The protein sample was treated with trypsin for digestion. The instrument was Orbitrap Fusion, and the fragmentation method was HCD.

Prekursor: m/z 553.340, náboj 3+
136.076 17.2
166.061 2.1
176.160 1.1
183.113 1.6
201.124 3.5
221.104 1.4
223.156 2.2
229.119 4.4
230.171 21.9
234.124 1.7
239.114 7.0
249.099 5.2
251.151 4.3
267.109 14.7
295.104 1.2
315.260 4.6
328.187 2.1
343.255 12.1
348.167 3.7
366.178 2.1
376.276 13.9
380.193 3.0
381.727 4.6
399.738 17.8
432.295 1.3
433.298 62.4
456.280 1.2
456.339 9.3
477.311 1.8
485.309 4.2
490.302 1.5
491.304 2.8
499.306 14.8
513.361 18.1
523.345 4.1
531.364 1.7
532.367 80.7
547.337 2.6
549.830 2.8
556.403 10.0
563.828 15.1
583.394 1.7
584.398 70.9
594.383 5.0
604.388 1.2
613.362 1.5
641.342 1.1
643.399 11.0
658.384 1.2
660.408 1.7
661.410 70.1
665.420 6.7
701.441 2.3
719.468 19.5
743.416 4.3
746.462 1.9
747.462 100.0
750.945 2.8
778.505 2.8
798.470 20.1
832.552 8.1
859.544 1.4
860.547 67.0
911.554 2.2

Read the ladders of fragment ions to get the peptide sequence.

Precursor (3+) at m/z 553.340: neutral mass 1656.998 Da.

Take water plus a proton (19.018) as the start and read the y series from the C-terminus:
y1 376.276: +357.258 = K(+229.16)
y2 433.298: +57.022 = G
y3 532.367: +99.069 = V
y4 661.410: +129.043 = E
y5 798.470: +137.060 = H
y6 911.554: +113.084 = L/I
Final y -> MH+: 746.45 = residues not identified by this step

b ladder (N-terminus first), start = proton (1.007):
b1 343.255: +342.248 = L/I with the terminal +229.16
b2 456.339: +113.084 = L/I
b3 513.361: +57.022 = G
b4 584.398: +71.037 = A
b5 747.462: +163.064 = Y
b6 860.547: +113.085 = L/I

For the matched peptide, [TMT6plex]-LLGAYLHEVGK[TMT6plex], the calculated mass is 1656.997 Da. The mass differences alone cannot distinguish L from I.

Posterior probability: 0.99
Peak annotations: 376.276 y1, 433.298 y2, 532.367 y3, 661.410 y4, 798.470 y5, 399.738 y5++, 911.554 y6, 456.280 y6++, 658.384 y10++, 343.255 b1, 456.339 b2, 513.361 b3, 584.398 b4, 747.462 b5, 860.547 b6, 499.306 b7++, 563.828 b8++, 613.362 b9++, 643.399 y4-H2O, 490.302 b7-H2O++, 315.260 a1, 556.403 a4, 719.468 a5, 832.552 a6, 547.337 precursor-H2O+++, 201.124 int EV-CO, 223.156 int LH-CO, 229.119 int EV, 239.114 int HE-CO, 249.099 int HE-H2O, 251.151 int LH, 267.109 int HE, 348.167 int HEV-H2O, 366.178 int HEV, 380.193 int LHE, 136.076 immonium Y, 230.171 cleaved tag